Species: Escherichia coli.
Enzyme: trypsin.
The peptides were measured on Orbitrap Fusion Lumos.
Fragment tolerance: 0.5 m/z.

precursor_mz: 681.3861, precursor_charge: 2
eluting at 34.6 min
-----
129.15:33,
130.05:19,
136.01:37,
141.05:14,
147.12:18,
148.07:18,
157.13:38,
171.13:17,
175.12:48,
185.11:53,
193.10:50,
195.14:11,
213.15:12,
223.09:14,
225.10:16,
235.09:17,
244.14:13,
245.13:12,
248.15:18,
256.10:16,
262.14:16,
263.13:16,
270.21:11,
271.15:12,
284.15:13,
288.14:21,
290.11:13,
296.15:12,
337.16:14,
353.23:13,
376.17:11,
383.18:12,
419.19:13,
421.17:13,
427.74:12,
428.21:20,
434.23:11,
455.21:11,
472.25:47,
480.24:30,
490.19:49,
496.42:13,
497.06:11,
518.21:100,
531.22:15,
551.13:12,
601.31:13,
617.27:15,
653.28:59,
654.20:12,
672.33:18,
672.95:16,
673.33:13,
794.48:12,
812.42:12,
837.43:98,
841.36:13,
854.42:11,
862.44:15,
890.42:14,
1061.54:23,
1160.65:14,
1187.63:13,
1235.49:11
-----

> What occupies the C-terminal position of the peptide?
Arginine, symbol R.

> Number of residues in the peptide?
It has 12 residues.

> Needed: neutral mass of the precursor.
Evaluating 2 × (m/z − 1.00728) gives 1360.758 Da.

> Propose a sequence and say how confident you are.
ALVSHPREPLSR [confident]

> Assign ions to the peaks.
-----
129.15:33 unassigned,
130.05:19 unassigned,
136.01:37 unassigned,
141.05:14 unassigned,
147.12:18 unassigned,
148.07:18 unassigned,
157.13:38 a2,
171.13:17 unassigned,
175.12:48 y1,
185.11:53 b2,
193.10:50 unassigned,
195.14:11 unassigned,
213.15:12 unassigned,
223.09:14 unassigned,
225.10:16 unassigned,
235.09:17 unassigned,
244.14:13 y2-H2O,
245.13:12 unassigned,
248.15:18 unassigned,
256.10:16 a3,
262.14:16 y2,
263.13:16 unassigned,
270.21:11 unassigned,
271.15:12 unassigned,
284.15:13 b3,
288.14:21 unassigned,
290.11:13 unassigned,
296.15:12 unassigned,
337.16:14 unassigned,
353.23:13 b4-H2O,
376.17:11 unassigned,
383.18:12 unassigned,
419.19:13 unassigned,
421.17:13 unassigned,
427.74:12 y7++,
428.21:20 unassigned,
434.23:11 unassigned,
455.21:11 y4-NH3,
472.25:47 y4,
480.24:30 a5,
490.19:49 b5-H2O,
496.42:13 y8++,
497.06:11 unassigned,
518.21:100 unassigned,
531.22:15 unassigned,
551.13:12 unassigned,
601.31:13 y5,
617.27:15 unassigned,
653.28:59 unassigned,
654.20:12 unassigned,
672.33:18 parent-H2O++,
672.95:16 unassigned,
673.33:13 unassigned,
794.48:12 unassigned,
812.42:12 unassigned,
837.43:98 unassigned,
841.36:13 unassigned,
854.42:11 y7,
862.44:15 unassigned,
890.42:14 b8,
1061.54:23 y9-NH3,
1160.65:14 y10-NH3,
1187.63:13 b11,
1235.49:11 unassigned
-----

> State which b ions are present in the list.
b2, b3, b8 and b11.

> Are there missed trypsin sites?
1: after R7.

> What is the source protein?
DNA-binding dual transcriptional regulator OmpR (ompR, P0AA18), residues 171 to 182.

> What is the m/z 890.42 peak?
Peak at m/z 890.42, assigned b8: the first 8 residues (ALVSHPRE), charge 1+.